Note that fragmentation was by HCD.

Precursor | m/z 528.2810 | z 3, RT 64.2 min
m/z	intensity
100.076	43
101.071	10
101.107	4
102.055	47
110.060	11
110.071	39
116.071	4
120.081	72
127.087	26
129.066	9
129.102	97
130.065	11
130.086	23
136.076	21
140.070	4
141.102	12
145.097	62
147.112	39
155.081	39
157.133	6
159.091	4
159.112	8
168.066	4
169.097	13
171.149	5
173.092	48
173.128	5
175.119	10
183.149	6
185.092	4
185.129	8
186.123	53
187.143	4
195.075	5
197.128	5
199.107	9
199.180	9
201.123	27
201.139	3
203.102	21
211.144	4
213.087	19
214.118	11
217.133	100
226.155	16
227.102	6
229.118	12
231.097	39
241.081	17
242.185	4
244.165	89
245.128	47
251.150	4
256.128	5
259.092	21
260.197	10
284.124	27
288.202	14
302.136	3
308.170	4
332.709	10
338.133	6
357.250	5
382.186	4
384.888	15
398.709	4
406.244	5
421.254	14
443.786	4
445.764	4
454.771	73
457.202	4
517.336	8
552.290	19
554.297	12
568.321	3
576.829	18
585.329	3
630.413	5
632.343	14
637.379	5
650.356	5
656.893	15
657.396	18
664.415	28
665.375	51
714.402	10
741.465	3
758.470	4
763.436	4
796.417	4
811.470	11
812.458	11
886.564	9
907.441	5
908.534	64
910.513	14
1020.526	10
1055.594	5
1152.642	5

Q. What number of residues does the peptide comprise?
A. 14 amino acid residues.

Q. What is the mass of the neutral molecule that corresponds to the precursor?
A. Neutral mass: 1581.821 Da; formula: (m/z − 1.00728) × 3.

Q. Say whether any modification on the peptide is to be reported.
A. No, nothing to report.

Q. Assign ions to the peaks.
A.
147.112 y1
244.165 y2
357.250 y3
664.415 y6
332.709 y6++
811.470 y7
406.244 y7++
908.534 y8
454.771 y8++
1055.594 y9
1152.642 y10
576.829 y10++
173.092 b2
302.136 b3
129.102 y1-H2O
130.086 y1-NH3
226.155 y2-H2O
568.321 y10-NH3++
632.343 y11-H2O++
155.081 b2-H2O
284.124 b3-H2O
145.097 a2
308.170 internal HGL
382.186 internal PFH
421.254 internal HGLL
552.290 internal PFHGL
665.375 internal PFHGLL
101.107 imm(K)
102.055 imm(E)
110.071 imm(H)
120.081 imm(F)

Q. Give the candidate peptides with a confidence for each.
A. ATEEPFPFHGLLPK
How sure: 99%
Runners-up: none